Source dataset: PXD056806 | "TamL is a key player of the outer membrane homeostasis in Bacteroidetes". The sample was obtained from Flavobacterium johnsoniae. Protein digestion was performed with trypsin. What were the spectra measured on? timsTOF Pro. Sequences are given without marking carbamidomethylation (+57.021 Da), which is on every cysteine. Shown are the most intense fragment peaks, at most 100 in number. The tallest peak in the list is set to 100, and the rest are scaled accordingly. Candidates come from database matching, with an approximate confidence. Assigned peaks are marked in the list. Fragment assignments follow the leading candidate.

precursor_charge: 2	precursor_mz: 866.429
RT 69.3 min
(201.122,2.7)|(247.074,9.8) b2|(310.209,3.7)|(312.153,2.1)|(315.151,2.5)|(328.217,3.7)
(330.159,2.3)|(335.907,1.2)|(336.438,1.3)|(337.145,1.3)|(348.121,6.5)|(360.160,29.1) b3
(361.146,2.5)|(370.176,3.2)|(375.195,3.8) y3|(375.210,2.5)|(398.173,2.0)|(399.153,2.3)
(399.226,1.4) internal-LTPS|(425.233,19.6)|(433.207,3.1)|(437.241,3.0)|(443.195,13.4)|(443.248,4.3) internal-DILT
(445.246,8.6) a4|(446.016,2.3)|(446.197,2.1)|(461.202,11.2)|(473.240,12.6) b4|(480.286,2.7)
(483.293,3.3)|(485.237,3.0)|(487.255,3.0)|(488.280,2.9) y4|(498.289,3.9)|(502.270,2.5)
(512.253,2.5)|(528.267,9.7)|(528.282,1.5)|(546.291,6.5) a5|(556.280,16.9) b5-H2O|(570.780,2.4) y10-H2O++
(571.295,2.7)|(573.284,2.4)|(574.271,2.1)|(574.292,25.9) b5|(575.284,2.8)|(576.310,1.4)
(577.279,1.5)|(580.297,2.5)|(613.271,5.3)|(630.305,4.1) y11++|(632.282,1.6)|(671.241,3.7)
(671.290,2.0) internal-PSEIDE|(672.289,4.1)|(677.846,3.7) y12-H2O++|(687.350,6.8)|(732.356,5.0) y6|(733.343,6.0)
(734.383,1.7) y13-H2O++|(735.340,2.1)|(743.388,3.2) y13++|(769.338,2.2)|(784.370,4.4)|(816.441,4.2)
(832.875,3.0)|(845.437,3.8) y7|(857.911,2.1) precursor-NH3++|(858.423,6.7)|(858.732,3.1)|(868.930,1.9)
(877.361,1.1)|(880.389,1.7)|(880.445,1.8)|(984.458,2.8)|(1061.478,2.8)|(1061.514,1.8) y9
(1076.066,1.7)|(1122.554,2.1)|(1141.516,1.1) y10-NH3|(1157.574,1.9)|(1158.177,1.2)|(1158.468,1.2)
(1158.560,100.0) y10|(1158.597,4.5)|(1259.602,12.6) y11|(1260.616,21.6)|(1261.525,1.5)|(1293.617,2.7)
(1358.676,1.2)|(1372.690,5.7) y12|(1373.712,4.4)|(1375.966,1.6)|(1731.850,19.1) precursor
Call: MDILTPSEIDEINNK
Confidence: high, 99%
Chemical formula: C73H122N18O28S; Calculated monoisotopic mass: 1730.8397 Da; Share of listed intensity explained: 53%; Cleavages seen: 9 of 14; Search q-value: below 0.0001; Taxon: Flavobacterium johnsoniae; Precursor neutral mass: 1730.843 Da